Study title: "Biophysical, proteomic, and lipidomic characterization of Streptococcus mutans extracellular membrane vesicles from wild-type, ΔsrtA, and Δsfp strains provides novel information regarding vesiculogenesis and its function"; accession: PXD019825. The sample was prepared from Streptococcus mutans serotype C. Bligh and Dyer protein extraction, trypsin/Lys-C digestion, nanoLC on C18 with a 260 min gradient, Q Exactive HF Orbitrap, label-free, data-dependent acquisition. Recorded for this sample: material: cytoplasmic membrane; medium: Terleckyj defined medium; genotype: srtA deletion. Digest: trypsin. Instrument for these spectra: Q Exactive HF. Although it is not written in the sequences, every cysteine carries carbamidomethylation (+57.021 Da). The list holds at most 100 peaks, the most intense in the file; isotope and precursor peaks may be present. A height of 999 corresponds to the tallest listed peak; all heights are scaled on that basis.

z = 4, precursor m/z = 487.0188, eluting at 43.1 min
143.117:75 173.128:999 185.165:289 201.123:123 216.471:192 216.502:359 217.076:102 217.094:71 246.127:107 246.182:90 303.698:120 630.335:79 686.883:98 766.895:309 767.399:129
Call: SIIVCLSGRGDKDVAQVK
P(correct): 90%
Mods: only the fixed ones; Intensity explained: 58%; Bond coverage: 5 of 17; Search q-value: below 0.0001; Source protein: Tryptophan synthase beta chain (trpB, Q8DVF3); Residues: 375-392; Species: Streptococcus mutans; Residues whose order the peaks leave open: S1-I2, I3-V4, S7-Q16, V17-K18
Fragment ions:
173.128 → a2
201.123 → b2
246.182 → y2
630.335 → y12++
686.883 → y13++
766.895 → y14++
767.399 → y14++ isotope